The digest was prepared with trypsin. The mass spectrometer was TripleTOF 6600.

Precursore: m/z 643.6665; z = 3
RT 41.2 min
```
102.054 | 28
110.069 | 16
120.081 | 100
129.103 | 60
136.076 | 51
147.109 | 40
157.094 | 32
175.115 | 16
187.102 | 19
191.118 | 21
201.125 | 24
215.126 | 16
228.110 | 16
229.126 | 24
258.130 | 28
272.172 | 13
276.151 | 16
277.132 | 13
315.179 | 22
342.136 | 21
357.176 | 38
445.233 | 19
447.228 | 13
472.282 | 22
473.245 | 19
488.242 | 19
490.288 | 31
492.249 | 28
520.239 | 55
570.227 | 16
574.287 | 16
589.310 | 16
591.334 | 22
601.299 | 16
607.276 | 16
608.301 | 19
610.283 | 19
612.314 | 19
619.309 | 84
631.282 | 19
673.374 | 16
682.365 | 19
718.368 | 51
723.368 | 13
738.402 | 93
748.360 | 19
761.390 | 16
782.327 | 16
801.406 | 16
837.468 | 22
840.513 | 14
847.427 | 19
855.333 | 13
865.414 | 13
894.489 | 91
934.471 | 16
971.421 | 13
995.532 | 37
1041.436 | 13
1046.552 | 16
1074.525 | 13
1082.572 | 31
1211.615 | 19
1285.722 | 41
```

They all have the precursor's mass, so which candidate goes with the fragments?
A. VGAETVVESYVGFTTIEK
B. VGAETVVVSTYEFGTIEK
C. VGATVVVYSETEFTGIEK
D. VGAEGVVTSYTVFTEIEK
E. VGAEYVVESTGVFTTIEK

Selected: E, VGAEYVVESTGVFTTIEK. b and y ions matched to peaks: 7 for A, 4 for B, 2 for C, 3 for D and 15 for E.

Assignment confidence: firm
Fragment annotation: {"120.08": "F immonium", "738.40": "y6", "894.49": "y8", "619.31": "b6", "129.10": "a2", "520.24": "b5", "136.08": "Y immonium", "718.37": "b7", "357.18": "b4", "995.53": "y9", "157.09": "b2", "490.29": "y4", "1082.57": "y10", "102.05": "E immonium", "591.33": "y5", "837.47": "y7", "472.28": "y4-H2O", "1211.62": "y11", "847.43": "b8", "276.15": "y2", "601.30": "b6-H2O", "1074.53": "b11-H2O"}